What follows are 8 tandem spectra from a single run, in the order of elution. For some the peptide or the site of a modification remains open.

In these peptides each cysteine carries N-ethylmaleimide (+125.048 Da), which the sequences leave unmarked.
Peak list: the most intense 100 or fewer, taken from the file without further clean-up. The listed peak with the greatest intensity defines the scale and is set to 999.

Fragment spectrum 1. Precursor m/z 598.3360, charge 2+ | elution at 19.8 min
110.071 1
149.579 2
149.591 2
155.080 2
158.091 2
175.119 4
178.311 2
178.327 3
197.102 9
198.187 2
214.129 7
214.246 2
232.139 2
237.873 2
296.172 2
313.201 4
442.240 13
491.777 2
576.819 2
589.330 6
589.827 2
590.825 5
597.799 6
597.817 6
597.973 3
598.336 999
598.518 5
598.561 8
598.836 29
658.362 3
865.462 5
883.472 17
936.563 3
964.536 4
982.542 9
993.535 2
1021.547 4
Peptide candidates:
* GRVPGAAAGGAVGR (good)
Molecular formula: C49H86N20O15 | Monoisotopic mass: 1194.6582 Da | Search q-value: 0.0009
Fragment annotation: 155.080 PG internal, 158.091 y1-NH3, 175.119 y1, 197.102 b2-NH3, 214.129 b2, 232.139 y2, 296.172 b3-NH3, 313.201 b3, 442.240 y11²⁺, 491.777 y12²⁺, 589.330 parent-H2O²⁺, 589.827 parent-H2O²⁺ 13C, 598.336 parent²⁺, 598.836 parent²⁺ 13C, 658.362 y8, 865.462 b11, 883.472 y11, 964.536 b12, 982.542 y12, 1021.547 b13

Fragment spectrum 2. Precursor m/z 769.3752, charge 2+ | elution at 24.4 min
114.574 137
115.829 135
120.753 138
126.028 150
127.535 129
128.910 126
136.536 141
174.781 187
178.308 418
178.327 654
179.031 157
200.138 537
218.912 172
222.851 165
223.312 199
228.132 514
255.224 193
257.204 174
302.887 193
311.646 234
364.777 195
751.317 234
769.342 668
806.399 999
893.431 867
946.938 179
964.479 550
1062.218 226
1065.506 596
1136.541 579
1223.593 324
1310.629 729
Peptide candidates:
* NLSSATASPSSASTTR (good)
Molecular formula: C60H104N20O27 | Monoisotopic mass: 1536.7380 Da | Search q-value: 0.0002 | Species: Rhodotorula toruloides
Fragment annotation: 200.138 a2, 228.132 b2, 806.399 y8, 893.431 y9, 964.479 y10, 1065.506 y11, 1136.541 y12, 1223.593 y13, 1310.629 y14

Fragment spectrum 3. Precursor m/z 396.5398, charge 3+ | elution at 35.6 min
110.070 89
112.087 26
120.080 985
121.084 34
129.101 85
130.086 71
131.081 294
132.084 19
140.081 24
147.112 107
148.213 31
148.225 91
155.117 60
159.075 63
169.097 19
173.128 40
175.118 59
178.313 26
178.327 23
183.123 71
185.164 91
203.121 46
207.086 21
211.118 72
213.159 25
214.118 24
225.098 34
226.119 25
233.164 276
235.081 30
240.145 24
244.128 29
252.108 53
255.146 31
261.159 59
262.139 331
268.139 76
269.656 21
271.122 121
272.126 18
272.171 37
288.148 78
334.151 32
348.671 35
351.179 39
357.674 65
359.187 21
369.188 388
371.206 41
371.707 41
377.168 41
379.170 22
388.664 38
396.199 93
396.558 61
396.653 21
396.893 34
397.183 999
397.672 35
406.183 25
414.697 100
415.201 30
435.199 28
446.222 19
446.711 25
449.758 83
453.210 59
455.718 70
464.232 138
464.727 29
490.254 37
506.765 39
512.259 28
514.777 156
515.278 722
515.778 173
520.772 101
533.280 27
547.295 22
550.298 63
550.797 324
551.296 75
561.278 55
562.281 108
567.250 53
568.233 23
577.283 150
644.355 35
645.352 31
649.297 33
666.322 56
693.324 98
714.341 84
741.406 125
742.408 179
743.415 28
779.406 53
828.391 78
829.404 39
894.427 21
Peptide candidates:
* FLVNHSIDDK (firm)
Molecular formula: C53H82N14O17 | Monoisotopic mass: 1186.5982 Da | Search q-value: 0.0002
Fragment annotation: 110.070 imm H, 120.080 imm F, 121.084 imm F 13C, 129.101 y1-H2O, 130.086 y1-NH3, 147.112 y1, 233.164 a2, 244.128 y2-H2O, 261.159 b2, 262.139 y2, 348.671 y6-H2O²⁺, 351.179 VNH internal, 357.674 y6²⁺, 377.168 y3, 406.183 y7-NH3²⁺, 414.697 y7²⁺, 415.201 y7²⁺ 13C, 453.210 HSID internal, 455.718 y8-NH3²⁺, 464.232 y8²⁺, 490.254 y4, 512.259 y9-NH3²⁺, 520.772 y9²⁺, 577.283 y5, 714.341 y6, 828.391 y7

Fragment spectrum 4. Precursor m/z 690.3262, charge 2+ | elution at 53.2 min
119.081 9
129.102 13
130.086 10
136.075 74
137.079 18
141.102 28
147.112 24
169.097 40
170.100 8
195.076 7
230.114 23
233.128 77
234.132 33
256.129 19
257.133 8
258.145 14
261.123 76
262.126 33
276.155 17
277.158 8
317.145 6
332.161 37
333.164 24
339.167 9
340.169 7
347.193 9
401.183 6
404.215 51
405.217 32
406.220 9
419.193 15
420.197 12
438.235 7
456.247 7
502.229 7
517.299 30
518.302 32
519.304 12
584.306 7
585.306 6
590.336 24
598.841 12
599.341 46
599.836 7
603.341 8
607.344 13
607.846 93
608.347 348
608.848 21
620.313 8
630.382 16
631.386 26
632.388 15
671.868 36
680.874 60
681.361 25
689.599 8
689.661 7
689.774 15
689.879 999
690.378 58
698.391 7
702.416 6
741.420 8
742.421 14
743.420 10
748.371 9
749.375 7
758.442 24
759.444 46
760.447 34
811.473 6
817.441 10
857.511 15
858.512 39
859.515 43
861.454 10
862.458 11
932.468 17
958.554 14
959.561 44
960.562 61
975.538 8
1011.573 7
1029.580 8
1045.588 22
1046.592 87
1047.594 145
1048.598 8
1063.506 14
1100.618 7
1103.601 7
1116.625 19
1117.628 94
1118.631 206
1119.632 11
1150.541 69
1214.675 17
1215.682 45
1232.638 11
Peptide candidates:
* TQSMDDVDTVLR (good)
Molecular formula: C55H94N16O23S | Monoisotopic mass: 1378.6398 Da | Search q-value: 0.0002
Fragment annotation: 230.114 b2, 317.145 b3, 603.341 y5, 702.416 y6, 817.441 y7, 932.468 y8, 1063.506 y9, 1150.541 y10
Likely co-fragmented peptide: YPASTVQILGAEK (2+), giving 147.112 y1, 261.123 b2, 276.155 y2, 332.161 b3, 347.193 y3, 404.215 y4, 419.193 b4, 517.299 y5, 630.382 y6, 758.442 y7, 857.511 y8, 958.554 y9, 1045.588 y10, 1116.625 y11

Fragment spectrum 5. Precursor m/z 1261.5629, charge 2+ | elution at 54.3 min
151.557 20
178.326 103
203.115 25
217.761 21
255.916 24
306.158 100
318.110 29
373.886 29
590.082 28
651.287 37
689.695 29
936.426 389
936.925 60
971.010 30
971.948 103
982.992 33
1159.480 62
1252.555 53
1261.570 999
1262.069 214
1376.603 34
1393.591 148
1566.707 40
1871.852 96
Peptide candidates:
* GMEYVAPGPVQPHGYGSGYGPDMR (good)
Molecular formula: C111H160N30O34S2 | Monoisotopic mass: 2521.1155 Da | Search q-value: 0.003
Fragment annotation: 306.158 y2, 318.110 b3, 651.287 b6, 936.426 y18²⁺, 936.925 y18²⁺ 13C, 971.948 y19²⁺, 1159.480 y11, 1252.555 parent-H2O²⁺, 1261.570 parent²⁺, 1262.069 parent²⁺ 13C, 1393.591 y13, 1566.707 b15-NH3, 1871.852 y18

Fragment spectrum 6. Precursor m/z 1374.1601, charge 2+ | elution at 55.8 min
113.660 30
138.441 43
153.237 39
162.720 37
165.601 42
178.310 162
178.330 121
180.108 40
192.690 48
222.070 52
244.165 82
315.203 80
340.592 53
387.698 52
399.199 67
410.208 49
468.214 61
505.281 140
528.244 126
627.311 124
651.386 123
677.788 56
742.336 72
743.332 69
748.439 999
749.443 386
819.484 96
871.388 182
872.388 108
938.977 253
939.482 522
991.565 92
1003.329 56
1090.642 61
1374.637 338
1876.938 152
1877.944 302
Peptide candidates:
* AAQQEVDEPPEFDNSVATAPPPAAAPK (good)
Molecular formula: C120H183N31O43 | Monoisotopic mass: 2746.3086 Da | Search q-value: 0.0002
Fragment annotation: 244.165 y2, 315.203 y3, 399.199 b4, 505.281 PPPAAA internal, 528.244 b5, 627.311 b6, 651.386 y7, 742.336 b7, 748.439 y8, 749.443 y8 13C, 819.484 y9, 871.388 b8, 872.388 b8 13C, 938.977 y19²⁺, 939.482 y19²⁺ 13C, 991.565 y11, 1090.642 y12, 1876.938 y19, 1877.944 y19 13C

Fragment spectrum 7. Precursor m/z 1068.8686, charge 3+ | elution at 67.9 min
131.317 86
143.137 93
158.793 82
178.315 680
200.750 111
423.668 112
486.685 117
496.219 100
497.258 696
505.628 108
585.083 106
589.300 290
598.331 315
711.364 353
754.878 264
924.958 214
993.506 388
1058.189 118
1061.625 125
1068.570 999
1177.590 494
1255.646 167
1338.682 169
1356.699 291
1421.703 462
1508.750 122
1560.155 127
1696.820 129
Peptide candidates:
* LTPGHFISATTETPSGVSPFPSPPNSPPTAGR (tentative)
Fragment annotation: 497.258 y10²⁺, 589.300 y12²⁺, 598.331 y6, 711.364 y14²⁺, 754.878 y15²⁺, 924.958 y19²⁺, 993.506 y10, 1177.590 y12, 1255.646 b12, 1338.682 b13-H2O, 1356.699 b13, 1421.703 y14, 1508.750 y15, 1696.820 b17

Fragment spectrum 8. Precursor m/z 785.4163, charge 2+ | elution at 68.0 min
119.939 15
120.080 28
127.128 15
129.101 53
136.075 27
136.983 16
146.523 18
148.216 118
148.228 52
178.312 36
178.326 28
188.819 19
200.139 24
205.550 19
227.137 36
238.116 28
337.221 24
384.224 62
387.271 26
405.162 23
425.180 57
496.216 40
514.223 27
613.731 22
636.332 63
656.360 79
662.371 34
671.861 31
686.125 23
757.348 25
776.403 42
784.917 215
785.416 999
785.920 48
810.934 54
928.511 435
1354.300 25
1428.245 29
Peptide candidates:
* [-17.0265]-QFPSAKPTVEDLVR (good)
Molecular formula: C71H112N18O22 | Monoisotopic mass: 1568.8199 Da | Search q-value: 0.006
Fragment annotation: 120.080 imm F, 200.139 AK internal, 384.224 PSAK internal, 387.271 y3, 425.180 b4-H2O, 496.216 b5-H2O, 514.223 b5, 656.360 y12²⁺, 776.403 parent-H2O²⁺, 785.416 parent²⁺, 785.920 parent²⁺ 13C, 928.511 y8

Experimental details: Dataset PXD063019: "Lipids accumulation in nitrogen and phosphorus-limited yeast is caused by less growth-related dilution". Species listed for the study: Yarrowia lipolytica and Rhodotorula toruloides. The study tests whether lipid accumulation in nitrogen- or phosphorus-limited oleaginous yeasts comes from higher lipid biosynthetic flux or from less dilution by growth, using 13C-glucose tracing and quantitative proteomics in Rhodotorula toruloides and Yarrowia lipolytica. These runs are label-free, absolute-quantification proteomics of R. toruloides lysate spiked with the UPS2 standard and fractionated by reverse-phase HPLC. Recorded for this sample: strain: IFO0880; material: cells; method: label-free data-dependent acquisition, Orbitrap Fusion Lumos. Proteolysis: trypsin. The method of fragmentation was HCD.